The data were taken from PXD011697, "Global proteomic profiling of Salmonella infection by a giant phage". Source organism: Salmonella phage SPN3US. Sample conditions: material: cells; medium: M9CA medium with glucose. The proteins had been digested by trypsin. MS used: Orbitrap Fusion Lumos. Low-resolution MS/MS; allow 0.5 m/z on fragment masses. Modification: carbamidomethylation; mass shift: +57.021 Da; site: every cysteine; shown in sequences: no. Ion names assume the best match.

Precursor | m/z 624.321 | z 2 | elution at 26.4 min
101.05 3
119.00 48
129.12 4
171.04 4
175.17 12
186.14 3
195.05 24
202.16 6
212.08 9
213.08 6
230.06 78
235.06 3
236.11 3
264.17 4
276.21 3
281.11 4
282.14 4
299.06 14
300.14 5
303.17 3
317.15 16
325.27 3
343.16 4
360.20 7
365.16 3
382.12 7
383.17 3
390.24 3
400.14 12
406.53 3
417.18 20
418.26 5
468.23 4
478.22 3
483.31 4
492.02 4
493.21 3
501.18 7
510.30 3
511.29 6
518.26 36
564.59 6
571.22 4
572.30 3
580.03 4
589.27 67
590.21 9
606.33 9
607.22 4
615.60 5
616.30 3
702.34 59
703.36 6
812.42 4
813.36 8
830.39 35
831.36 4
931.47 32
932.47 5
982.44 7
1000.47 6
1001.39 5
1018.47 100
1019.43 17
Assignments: 175.17 -> y_1 | 303.17 -> y_2 | 360.20 -> y_3 | 417.18 -> y_4 | 518.26 -> y_5 | 589.27 -> y_6 | 702.34 -> y_7 | 830.39 -> y_8 | 931.47 -> y_9 | 1018.47 -> y_10 | 230.06 -> b_2 | 317.15 -> b_3 | 831.36 -> b_8 | 571.22 -> y_6-H2O | 812.42 -> y_8-H2O | 1000.47 -> y_10-H2O | 212.08 -> b_2-H2O | 299.06 -> b_3-H2O | 202.16 -> a_2 | 390.24 -> a_4 | 400.14 -> b_4-H2O or y_4-NH3 | 590.21 -> y_6 M+1 | 703.36 -> y_7 M+1 | 932.47 -> y_9 M+1 | 1019.43 -> y_10 M+1
Sequence: TQSTQLATGGQR, secure
Theoretical neutral mass: 1246.6266 Da
Explained intensity: 71%
Cleavages seen: 10 of 11
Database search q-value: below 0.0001
Measured neutral mass: 1246.627 Da